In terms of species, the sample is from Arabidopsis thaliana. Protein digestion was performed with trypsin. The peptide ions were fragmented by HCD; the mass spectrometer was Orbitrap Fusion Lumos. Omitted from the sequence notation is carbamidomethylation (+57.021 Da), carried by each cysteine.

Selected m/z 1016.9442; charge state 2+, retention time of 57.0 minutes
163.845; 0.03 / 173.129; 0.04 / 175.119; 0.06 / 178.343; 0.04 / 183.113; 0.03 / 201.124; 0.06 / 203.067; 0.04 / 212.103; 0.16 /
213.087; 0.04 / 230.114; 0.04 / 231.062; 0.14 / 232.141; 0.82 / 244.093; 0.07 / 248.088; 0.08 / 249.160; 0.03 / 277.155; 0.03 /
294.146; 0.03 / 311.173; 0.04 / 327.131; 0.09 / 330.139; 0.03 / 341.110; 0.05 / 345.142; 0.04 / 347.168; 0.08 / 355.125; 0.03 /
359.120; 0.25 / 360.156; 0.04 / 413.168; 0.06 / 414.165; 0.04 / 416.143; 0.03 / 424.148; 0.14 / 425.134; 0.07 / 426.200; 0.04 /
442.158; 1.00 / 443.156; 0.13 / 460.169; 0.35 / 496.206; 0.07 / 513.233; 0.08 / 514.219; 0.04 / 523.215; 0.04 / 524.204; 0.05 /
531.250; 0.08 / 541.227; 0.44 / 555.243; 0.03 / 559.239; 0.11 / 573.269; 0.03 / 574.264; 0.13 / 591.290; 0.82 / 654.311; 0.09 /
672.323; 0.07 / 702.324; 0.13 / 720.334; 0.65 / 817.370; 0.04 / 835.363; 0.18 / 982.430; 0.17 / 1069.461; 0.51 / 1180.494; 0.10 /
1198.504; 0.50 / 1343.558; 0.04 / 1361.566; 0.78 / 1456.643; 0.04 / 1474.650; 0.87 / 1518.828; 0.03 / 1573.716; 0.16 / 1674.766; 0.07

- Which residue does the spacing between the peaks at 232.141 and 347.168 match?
  The peaks are 115.027 apart, matching aspartate (D) with residue mass 115.027.

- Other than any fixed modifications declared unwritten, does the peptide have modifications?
  No modification to report.

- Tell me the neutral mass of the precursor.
  Mass (neutral) 2031.874 Da, computed as (m/z − 1.00728) × 2.

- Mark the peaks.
  175.12 -> y1; 232.14 -> y2; 347.17 -> y3; 591.29 -> y5; 720.33 -> y6; 835.36 -> y7; 982.43 -> y8; 1069.46 -> y9; 1361.57 -> y11; 1474.65 -> y12; 1573.72 -> y13; 1674.77 -> y14; 231.06 -> b2; 359.12 -> b3; 460.17 -> b4; 559.24 -> b5; 672.32 -> b6; 330.14 -> y3-NH3; 574.26 -> y5-NH3; 702.32 -> y6-H2O; 1343.56 -> y11-H2O; 1456.64 -> y12-H2O; 341.11 -> b3-H2O; 442.16 -> b4-H2O; 541.23 -> b5-H2O; 654.31 -> b6-H2O; 817.37 -> b7-H2O; 203.07 -> a2; 173.13 -> int. TV-CO; 183.11 -> int. TV-H2O; 201.12 -> int. TV; 212.10 -> int. QT-H2O; 230.11 -> int. QT; 244.09 -> int. DQ; 249.16 -> int. LY-CO; 277.16 -> int. LY; 327.13 -> int. DQT-H2O; 345.14 -> int. DQT; 360.16 -> int. PFD

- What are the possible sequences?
  DDQTVLYESFDEPFDGR
Est. probability: 99%
Close rivals: none in contention

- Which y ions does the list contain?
  y1, y2, y3, y5, y6, y7, y8, y9, y11, y12, y13 and y14.